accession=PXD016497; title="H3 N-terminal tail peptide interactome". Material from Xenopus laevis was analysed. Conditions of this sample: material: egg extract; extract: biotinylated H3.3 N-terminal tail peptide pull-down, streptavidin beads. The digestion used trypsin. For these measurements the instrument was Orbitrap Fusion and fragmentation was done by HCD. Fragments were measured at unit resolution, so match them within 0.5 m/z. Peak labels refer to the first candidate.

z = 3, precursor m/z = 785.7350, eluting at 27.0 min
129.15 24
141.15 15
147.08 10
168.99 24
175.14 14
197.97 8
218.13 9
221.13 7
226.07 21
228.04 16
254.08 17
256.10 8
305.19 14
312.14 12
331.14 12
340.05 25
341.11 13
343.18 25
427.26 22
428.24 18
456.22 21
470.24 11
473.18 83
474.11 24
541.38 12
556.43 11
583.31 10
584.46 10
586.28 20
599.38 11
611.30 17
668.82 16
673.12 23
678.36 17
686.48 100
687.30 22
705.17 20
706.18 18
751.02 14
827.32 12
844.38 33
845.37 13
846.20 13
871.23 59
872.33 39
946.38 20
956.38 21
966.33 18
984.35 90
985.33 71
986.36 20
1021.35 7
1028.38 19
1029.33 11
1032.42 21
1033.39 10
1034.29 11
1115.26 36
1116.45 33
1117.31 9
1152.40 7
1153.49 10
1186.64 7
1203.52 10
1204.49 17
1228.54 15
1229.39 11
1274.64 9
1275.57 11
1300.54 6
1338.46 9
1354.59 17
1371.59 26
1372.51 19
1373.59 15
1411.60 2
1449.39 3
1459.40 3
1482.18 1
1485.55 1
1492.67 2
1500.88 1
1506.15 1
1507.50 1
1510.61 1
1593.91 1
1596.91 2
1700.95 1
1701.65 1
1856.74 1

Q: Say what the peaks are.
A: 147.08 (y1) | 218.13 (y2) | 305.19 (y3) | 456.22 (y5-17) | 473.18 (y5) | 474.11 (y5 13C) | 541.38 (b13(2+)) | 586.28 (y6) | 686.48 (y15(2+)) | 827.32 (y9-17) | 844.38 (y9) | 845.37 (y9 13C) | 871.23 (b11) | 872.33 (b11 13C) | 966.33 (b12-18) | 984.35 (b12) | 985.33 (b12 13C) | 1032.42 (y11) | 1033.39 (y11 13C) | 1152.40 (b14) | 1203.52 (y13) | 1274.64 (y14) | 1354.59 (y15-17) | 1371.59 (y15) | 1372.51 (y15 13C)

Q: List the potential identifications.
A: KTGSPGAGGTGIPAGNSTGNSLPASAK, probability 99%

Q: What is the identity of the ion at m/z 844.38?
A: That's y9 at m/z 844.38, in other words the last 9 residues (GNSLPASAK), charge 1+.

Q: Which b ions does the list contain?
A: b11, b12, b13 and b14.

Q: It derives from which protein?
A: Dynein light intermediate chain (dync1li1.L, Q7ZXE7), residues 443 to 469.

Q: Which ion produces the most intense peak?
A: m/z 686.48 is labelled y15(2+), which refers to the last 15 residues (PAGNSTGNSLPASAK), charge 2+.